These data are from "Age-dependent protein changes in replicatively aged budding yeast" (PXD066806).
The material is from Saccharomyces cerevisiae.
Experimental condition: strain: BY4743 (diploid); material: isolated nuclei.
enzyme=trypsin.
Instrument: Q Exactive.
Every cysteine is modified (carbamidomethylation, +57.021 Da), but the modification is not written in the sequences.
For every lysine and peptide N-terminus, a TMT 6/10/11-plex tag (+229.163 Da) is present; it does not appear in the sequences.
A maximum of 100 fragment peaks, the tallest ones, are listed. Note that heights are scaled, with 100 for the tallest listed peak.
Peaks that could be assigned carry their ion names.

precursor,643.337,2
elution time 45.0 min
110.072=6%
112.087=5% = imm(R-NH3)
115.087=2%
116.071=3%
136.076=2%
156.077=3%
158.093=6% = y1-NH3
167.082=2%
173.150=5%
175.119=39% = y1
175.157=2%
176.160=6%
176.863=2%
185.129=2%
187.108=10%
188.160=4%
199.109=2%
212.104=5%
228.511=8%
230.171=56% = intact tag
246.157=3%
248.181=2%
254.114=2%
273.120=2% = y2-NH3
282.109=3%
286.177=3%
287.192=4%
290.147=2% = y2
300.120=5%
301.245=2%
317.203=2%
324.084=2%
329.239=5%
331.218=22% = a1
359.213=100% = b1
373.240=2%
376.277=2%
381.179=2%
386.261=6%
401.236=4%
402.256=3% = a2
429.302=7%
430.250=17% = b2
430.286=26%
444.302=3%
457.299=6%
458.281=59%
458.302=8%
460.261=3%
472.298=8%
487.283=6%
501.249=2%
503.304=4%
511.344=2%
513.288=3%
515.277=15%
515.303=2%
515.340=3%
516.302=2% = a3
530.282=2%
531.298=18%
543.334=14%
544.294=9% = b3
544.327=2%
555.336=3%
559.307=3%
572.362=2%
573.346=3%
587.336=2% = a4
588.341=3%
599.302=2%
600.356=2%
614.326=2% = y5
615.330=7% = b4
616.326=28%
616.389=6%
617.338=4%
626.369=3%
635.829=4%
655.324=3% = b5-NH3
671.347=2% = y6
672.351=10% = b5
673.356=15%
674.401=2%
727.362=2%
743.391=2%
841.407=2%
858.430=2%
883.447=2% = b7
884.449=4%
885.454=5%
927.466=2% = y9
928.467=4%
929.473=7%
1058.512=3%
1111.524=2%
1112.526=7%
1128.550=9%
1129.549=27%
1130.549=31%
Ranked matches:
* EANAGPNLDR (high, 99%)
Bonds covered: 8 of 9; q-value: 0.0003; Species: Saccharomyces cerevisiae; Observed mass: 1284.659 Da; Order not shown by the fragments: P6-N7